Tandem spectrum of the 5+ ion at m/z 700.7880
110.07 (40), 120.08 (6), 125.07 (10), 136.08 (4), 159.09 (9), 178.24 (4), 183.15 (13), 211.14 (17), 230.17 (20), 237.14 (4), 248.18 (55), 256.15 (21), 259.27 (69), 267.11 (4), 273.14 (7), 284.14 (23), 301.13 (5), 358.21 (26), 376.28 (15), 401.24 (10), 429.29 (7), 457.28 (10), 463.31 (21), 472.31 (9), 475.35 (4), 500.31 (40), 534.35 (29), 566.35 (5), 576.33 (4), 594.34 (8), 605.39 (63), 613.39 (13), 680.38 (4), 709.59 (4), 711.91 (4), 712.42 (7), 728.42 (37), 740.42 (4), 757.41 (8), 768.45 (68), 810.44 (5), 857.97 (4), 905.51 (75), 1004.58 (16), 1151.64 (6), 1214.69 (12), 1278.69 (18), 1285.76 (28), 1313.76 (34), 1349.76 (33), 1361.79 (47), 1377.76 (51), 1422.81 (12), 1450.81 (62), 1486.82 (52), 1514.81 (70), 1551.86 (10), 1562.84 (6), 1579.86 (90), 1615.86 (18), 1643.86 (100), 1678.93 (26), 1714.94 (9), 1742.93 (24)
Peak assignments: 905.51 (y6+), 768.45 (y5+), 605.39 (y4+), 1361.79 (y10+), 110.07 (imm(H)), 534.35 (y3+), 358.21 (int PLF), 463.31 (y2+), 230.17 (tag ion), 1004.58 (y7+), 376.28 (y1+), 457.28 (int PLFV), 159.09 (imm(W)), 594.34 (int PLFVH), 757.41 (int PLFVHY), 1151.64 (y8+), 120.08 (imm(F)), 1562.84 (b24++), 136.08 (imm(Y)), 576.33 (y8++), 740.42 (int PWPLFV)
Peptide call: (tmt)-GTVIN(deam)MSSVHEK(tmt)IPWPLFVHYAASK(tmt)
Reliability: moderate
Measured neutral mass: 3498.904 Da

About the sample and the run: The sample derives from Bacillus subtilis PY79. The sample: strain: PY79; material: mature spores; extract: high pH reversed-phase peptide fraction; fraction: 8. Digestion of the proteins employed trypsin. Instrument = Orbitrap Fusion.